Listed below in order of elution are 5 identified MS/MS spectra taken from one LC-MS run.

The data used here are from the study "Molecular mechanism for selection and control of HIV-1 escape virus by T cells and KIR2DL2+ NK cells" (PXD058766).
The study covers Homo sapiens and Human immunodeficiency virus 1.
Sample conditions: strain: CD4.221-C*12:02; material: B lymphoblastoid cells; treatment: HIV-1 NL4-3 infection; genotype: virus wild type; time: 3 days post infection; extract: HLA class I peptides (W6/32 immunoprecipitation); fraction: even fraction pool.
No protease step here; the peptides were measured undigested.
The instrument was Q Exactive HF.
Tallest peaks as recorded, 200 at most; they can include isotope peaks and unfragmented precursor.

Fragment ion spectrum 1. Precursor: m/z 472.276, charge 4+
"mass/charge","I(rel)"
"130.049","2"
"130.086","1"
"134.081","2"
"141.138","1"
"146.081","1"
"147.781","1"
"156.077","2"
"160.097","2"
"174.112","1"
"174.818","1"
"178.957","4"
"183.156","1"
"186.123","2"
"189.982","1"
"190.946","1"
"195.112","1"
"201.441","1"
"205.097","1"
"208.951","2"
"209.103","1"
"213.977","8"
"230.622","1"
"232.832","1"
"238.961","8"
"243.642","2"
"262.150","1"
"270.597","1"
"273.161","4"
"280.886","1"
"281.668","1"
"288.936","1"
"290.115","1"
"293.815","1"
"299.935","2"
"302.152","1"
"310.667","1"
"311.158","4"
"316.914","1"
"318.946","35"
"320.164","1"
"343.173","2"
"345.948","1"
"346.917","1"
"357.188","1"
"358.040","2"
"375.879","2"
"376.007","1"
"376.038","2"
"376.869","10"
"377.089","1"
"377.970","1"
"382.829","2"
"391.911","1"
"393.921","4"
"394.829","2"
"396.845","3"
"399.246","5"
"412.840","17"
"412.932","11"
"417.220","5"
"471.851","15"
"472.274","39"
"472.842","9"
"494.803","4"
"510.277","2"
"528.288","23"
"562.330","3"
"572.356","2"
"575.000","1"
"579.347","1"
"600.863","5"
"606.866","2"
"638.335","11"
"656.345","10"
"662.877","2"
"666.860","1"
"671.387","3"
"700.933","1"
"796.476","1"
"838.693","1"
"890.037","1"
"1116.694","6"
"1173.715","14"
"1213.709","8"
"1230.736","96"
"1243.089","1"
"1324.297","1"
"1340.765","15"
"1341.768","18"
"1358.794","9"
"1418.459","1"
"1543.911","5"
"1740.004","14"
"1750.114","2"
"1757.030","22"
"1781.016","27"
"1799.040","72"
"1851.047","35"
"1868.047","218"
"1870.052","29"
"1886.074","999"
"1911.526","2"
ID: (+42.01)-SGRGKQGGKARAKAKTRS (0.90)
PTMs: acetylation on the N-terminus
Bond coverage: 11 of 17
Ion assignments: 130.049 -> b1+; 262.150 -> y2+; 281.668 -> y5++; 320.164 -> b6-NH3++; 343.173 -> b3+; 357.188 -> b7++; 375.879 -> b11+++; 391.911 -> y11+++; 472.274 -> prec++++; 494.803 -> y9++; 510.277 -> b5-H2O+; 528.288 -> b5+; 562.330 -> y5+; 606.866 -> y12-H2O++; 638.335 -> b6-H2O+; 656.345 -> b6+; 662.877 -> b13++; 671.387 -> y13-NH3++; 1116.694 -> y10+; 1173.715 -> y11+; 1213.709 -> y12-NH3+; 1230.736 -> y12+; 1341.768 -> y13-NH3+; 1358.794 -> y13+; 1543.911 -> y15+; 1740.004 -> y17-NH3+; 1757.030 -> y17+; 1781.016 -> b17+; 1886.074 -> prec+

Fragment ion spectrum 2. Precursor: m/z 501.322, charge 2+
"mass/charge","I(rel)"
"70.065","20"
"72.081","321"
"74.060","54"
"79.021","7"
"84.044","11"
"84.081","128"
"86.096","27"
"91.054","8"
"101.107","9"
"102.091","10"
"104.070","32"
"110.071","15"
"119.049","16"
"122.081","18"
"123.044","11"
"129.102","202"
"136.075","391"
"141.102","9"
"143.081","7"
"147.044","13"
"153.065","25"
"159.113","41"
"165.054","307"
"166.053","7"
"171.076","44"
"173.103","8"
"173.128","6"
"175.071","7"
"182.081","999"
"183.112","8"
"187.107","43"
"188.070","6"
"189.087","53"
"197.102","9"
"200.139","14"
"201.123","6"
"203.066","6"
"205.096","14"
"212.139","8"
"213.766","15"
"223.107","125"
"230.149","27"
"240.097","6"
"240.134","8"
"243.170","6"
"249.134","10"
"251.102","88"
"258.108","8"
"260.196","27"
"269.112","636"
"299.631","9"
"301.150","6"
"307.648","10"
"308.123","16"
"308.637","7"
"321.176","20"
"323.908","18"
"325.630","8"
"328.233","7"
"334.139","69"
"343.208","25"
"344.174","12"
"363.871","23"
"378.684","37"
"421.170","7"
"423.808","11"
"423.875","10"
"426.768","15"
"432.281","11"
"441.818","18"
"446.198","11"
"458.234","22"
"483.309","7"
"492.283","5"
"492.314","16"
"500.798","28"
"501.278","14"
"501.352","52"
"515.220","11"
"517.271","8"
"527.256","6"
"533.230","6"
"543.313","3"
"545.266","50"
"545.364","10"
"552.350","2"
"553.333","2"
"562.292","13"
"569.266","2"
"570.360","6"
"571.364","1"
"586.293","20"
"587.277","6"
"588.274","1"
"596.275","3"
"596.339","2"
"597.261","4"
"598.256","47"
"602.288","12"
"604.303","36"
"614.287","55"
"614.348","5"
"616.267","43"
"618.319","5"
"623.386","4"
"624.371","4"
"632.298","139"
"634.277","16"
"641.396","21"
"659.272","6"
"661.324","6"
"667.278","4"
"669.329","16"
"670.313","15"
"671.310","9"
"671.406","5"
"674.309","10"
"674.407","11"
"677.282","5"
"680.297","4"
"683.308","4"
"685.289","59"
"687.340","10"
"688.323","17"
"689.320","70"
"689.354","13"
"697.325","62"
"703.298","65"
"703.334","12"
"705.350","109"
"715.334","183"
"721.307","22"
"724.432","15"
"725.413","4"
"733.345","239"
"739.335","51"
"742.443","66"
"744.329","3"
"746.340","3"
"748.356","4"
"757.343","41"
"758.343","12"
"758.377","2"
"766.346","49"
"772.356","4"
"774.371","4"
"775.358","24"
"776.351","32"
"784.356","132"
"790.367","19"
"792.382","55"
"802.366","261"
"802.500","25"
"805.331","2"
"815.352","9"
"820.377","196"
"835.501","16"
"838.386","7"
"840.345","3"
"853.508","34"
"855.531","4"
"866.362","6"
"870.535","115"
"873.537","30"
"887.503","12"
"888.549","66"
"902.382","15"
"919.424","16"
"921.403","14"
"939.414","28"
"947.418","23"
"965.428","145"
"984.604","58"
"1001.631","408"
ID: KAKELATKL (0.90)
PTMs: none
Bond coverage: 8 of 8
Organism: Homo sapiens
Ion assignments: 74.060 -> Imm-T; 84.044 -> Imm-E-H2O; 84.081 -> Imm-K-NH3; 86.096 -> Imm-L/I; 101.107 -> a1+; 183.112 -> b2-NH3+; 200.139 -> b2+; 243.170 -> y2-NH3+; 260.196 -> y2+; 328.233 -> b3+; 426.768 -> b8-H2O++; 432.281 -> y4+; 492.314 -> prec-H2O++; 545.364 -> y5+; 552.350 -> b5-H2O+; 553.333 -> b5-NH3+; 570.360 -> b5+; 571.364 -> b5+ iso1; 623.386 -> b6-H2O+; 624.371 -> b6-NH3+; 641.396 -> b6+; 674.407 -> y6+; 724.432 -> b7-H2O+; 725.413 -> b7-NH3+; 742.443 -> b7+; 802.500 -> y7+; 853.508 -> b8-NH3+; 855.531 -> y8-H2O+; 870.535 -> b8+; 873.537 -> y8+; 1001.631 -> prec+

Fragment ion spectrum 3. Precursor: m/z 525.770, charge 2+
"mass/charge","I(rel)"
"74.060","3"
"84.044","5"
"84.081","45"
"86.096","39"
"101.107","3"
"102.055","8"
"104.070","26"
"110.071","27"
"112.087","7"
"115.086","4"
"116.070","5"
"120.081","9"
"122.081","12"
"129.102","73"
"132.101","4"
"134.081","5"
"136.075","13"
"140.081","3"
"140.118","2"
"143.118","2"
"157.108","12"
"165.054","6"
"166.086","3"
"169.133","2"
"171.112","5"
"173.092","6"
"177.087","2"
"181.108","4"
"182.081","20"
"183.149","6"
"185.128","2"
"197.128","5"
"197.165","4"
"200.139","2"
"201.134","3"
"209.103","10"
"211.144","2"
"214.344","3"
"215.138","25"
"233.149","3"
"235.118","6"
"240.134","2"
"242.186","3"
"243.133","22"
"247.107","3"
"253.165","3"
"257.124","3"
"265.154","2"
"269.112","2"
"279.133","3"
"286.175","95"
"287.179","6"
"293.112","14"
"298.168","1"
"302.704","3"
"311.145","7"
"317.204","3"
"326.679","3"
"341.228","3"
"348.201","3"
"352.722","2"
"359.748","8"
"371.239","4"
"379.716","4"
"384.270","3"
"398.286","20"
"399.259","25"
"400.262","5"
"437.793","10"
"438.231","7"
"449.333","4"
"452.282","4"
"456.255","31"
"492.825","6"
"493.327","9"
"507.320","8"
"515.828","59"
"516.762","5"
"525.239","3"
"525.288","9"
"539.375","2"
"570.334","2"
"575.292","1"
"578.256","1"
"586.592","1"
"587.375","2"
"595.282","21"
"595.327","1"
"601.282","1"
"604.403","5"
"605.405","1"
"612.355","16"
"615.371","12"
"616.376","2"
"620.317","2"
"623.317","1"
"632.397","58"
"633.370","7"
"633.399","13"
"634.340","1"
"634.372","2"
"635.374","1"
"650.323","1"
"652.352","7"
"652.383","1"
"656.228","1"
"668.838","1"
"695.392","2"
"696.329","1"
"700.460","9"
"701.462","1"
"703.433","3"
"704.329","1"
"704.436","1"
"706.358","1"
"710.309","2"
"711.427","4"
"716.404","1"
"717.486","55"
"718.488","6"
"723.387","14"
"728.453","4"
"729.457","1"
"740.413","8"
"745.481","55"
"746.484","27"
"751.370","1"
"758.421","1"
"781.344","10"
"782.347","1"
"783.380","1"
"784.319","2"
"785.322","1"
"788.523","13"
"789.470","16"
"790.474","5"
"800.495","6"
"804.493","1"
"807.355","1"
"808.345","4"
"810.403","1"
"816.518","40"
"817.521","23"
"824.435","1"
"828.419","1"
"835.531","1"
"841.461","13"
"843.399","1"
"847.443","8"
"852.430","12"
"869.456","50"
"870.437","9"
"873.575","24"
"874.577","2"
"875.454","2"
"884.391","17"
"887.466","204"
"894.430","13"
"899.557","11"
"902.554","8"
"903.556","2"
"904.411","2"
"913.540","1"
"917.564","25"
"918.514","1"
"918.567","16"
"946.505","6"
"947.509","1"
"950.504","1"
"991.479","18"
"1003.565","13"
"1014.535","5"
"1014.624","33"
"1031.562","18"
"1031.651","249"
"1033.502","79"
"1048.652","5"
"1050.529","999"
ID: RIADRGAEY (0.90)
PTMs: none
Bond coverage: 7 of 8
Organism: Homo sapiens
Ion assignments: 84.044 -> Imm-E-H2O; 86.096 -> Imm-L/I; 102.055 -> Imm-E; 112.087 -> Imm-R-NH3; 136.075 -> Imm-Y; 182.081 -> y1+; 253.165 -> b2-NH3+; 293.112 -> y2-H2O+; 298.168 -> b5-NH3++; 326.679 -> b6-NH3++; 341.228 -> b3+; 456.255 -> b4+; 516.762 -> prec-H2O++; 578.256 -> y5-NH3+; 595.282 -> y5+; 595.327 -> b5-NH3+; 612.355 -> b5+; 652.352 -> b6-NH3+; 710.309 -> y6+; 723.387 -> b7-NH3+; 740.413 -> b7+; 781.344 -> y7+; 782.347 -> y7+ iso1; 841.461 -> a8+; 852.430 -> b8-NH3+; 869.456 -> b8+; 894.430 -> y8+; 1050.529 -> prec+

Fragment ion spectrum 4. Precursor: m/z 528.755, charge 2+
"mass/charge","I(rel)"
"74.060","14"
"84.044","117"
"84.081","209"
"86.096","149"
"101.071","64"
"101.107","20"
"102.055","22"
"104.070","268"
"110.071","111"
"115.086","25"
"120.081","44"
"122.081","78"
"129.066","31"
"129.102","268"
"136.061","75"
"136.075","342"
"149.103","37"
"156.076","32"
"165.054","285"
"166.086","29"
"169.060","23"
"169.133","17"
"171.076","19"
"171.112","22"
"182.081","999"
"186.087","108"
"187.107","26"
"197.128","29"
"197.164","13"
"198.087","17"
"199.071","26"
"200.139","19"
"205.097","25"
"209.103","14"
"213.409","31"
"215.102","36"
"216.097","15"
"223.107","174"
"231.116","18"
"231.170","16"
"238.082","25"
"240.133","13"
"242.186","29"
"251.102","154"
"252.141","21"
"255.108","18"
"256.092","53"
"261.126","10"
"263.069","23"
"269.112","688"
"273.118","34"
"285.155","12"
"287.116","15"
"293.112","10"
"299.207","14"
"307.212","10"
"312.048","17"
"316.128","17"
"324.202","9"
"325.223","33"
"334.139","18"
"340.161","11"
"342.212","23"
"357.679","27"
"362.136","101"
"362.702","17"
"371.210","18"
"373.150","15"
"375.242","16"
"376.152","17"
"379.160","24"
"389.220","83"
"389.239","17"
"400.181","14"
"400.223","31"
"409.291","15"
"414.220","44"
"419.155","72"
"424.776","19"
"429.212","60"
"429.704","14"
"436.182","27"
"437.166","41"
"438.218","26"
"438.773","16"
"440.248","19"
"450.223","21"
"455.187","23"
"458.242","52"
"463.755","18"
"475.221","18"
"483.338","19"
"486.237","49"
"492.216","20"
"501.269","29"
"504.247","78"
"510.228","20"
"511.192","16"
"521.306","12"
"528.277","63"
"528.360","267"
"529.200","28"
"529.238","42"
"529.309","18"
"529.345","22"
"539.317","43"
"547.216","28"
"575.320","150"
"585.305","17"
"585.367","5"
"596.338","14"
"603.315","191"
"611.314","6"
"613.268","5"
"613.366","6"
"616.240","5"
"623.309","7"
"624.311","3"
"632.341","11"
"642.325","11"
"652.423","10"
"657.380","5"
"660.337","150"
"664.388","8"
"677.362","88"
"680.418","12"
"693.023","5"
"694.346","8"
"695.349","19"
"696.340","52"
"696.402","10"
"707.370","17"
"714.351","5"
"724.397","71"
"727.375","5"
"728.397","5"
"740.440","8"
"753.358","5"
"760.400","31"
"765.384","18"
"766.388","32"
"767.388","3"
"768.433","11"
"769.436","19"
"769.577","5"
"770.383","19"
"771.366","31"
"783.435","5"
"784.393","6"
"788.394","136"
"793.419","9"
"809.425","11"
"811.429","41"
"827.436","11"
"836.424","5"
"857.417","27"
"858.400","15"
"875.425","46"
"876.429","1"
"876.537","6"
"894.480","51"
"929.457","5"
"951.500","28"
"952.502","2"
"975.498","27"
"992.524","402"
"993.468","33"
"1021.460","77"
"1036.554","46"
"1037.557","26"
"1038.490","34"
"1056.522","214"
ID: KIM(+15.99)DVGQSY (0.99)
PTMs: oxidation on M3
Bond coverage: 7 of 8
Organism: Homo sapiens
Ion assignments: 84.044 -> Imm-Q-NH3; 84.081 -> Imm-K-NH3; 86.096 -> Imm-L/I; 101.071 -> Imm-Q; 101.107 -> a1+; 136.075 -> Imm-Y; 182.081 -> y1+; 186.087 -> internal GQ; 187.107 -> internal DV-CO; 198.087 -> internal QS-H2O; 215.102 -> internal DV; 216.097 -> internal QS; 242.186 -> b2+; 251.102 -> y2-H2O+; 255.108 -> internal GQS-H2O; 261.126 -> internal IM(+15.99); 263.069 -> internal M(+15.99)D; 269.112 -> y2+; 273.118 -> internal GQS; 285.155 -> internal VGQ; 325.223 -> b3-CH4SO+; 362.136 -> internal M(+15.99)DV; 371.210 -> b3-H2O+; 376.152 -> internal IM(+15.99)D; 379.160 -> y3-H2O+; 389.220 -> b3+; 400.181 -> internal DVGQ; 419.155 -> internal M(+15.99)DVG; 429.212 -> b8-H2O++; 429.704 -> b8-NH3++; 436.182 -> y4-H2O+; 437.166 -> y4-NH3+; 438.218 -> b8++; 440.248 -> b4-CH4SO+; 475.221 -> internal IM(+15.99)DV; 486.237 -> b4-H2O+; 504.247 -> b4+; 539.317 -> b5-CH4SO+; 575.320 -> a5+; 585.305 -> b5-H2O+; 596.338 -> b6-CH4SO+; 603.315 -> b5+; 632.341 -> a6+; 642.325 -> b6-H2O+; 660.337 -> b6+; 724.397 -> b7-CH4SO+; 760.400 -> a7+; 770.383 -> b7-H2O+; 771.366 -> b7-NH3+; 788.394 -> b7+; 811.429 -> b8-CH4SO+; 857.417 -> b8-H2O+; 858.400 -> b8-NH3+; 875.425 -> b8+; 876.429 -> b8+ iso1

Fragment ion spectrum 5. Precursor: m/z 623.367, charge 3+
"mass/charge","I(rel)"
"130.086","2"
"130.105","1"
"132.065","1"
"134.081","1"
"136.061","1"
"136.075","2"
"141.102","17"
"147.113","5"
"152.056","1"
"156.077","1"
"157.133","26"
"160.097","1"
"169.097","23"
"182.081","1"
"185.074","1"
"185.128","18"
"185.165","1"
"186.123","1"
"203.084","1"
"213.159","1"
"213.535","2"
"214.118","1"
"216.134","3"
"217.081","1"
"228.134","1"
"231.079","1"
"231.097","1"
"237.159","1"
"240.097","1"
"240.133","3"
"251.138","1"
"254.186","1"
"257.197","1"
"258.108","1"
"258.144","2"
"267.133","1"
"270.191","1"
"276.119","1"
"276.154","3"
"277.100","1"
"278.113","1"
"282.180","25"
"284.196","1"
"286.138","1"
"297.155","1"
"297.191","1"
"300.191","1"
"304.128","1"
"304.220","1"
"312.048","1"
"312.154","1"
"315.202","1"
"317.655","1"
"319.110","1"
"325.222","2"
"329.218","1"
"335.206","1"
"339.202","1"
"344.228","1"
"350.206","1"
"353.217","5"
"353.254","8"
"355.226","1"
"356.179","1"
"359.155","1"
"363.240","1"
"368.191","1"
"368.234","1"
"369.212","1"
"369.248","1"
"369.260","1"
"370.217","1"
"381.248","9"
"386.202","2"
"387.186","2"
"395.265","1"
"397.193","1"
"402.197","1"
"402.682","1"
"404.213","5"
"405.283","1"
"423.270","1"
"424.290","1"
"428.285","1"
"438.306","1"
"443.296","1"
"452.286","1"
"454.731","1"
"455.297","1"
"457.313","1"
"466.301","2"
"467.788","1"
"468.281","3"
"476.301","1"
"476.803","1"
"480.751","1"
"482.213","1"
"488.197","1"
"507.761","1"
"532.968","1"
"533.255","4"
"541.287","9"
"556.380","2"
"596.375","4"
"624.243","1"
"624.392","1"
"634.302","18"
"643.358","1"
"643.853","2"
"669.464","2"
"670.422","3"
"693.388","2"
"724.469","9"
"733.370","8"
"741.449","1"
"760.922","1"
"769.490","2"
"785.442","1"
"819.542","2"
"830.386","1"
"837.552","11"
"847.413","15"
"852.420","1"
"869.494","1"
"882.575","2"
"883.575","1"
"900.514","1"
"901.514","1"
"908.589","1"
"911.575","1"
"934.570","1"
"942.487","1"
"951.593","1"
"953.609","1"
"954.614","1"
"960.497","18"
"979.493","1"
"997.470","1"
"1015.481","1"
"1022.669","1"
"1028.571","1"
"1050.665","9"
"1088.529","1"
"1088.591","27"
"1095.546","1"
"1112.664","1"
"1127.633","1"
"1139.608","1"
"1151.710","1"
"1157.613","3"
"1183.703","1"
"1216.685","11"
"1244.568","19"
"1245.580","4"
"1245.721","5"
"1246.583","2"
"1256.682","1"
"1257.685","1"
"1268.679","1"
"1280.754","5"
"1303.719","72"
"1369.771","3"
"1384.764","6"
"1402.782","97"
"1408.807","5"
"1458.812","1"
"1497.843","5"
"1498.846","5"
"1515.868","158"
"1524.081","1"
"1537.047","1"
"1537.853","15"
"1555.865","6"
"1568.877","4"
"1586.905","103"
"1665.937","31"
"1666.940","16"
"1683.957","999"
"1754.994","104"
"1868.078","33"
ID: IAPALVSKKLNVTEQEK (0.99)
PTMs: none
Bond coverage: 16 of 16
Organism: Homo sapiens
Ion assignments: 130.086 -> y1-NH3+; 141.102 -> internal AP-CO; 147.113 -> y1+; 157.133 -> a2+; 169.097 -> internal AP; 185.128 -> b2+; 185.165 -> internal LV-CO; 186.123 -> internal NV-CO; 213.159 -> internal LV; 214.118 -> internal NV; 216.134 -> internal SK; 228.134 -> internal LN; 231.097 -> internal TE; 240.097 -> internal EQ-H2O; 240.133 -> internal APA; 254.186 -> a3+; 257.197 -> internal KK; 258.108 -> internal EQ; 258.144 -> y2-H2O+; 267.133 -> y4++; 276.154 -> y2+; 282.180 -> b3+; 284.196 -> internal ALV; 297.191 -> internal VSK-H2O; 300.191 -> internal LVS; 315.202 -> internal VSK; 317.655 -> y5++; 325.222 -> a4+; 335.206 -> b4-H2O+; 344.228 -> internal SKK; 353.217 -> b4+; 359.155 -> internal TEQ; 381.248 -> internal PALV; 386.202 -> y3-H2O+; 387.186 -> y3-NH3+; 404.213 -> y3+; 428.285 -> internal LVSK; 438.306 -> a5+; 443.296 -> internal VSKK; 455.297 -> internal KLNV; 457.313 -> internal SKKL; 466.301 -> b5+; 468.281 -> internal PALVS; 480.751 -> y8++; 488.197 -> internal TEQE; 533.255 -> y4+; 596.375 -> internal PALVSK; 634.302 -> y5+; 643.358 -> y11-H2O++; 643.853 -> y11-NH3++; 693.388 -> y12-NH3++; 733.370 -> y6+; 785.442 -> y14-NH3++; 830.386 -> y7-NH3+; 847.413 -> y7+; 869.494 -> y16-NH3++; 908.589 -> b9+; 942.487 -> y8-H2O+; 960.497 -> y8+; 1088.591 -> y9+; 1216.685 -> y10+; 1303.719 -> y11+; 1384.764 -> y12-H2O+; 1402.782 -> y12+; 1515.868 -> y13+; 1586.905 -> y14+; 1665.937 -> y15-H2O+; 1666.940 -> y15-H2O+ iso1; 1683.957 -> y15+; 1754.994 -> y16+; 1868.078 -> prec+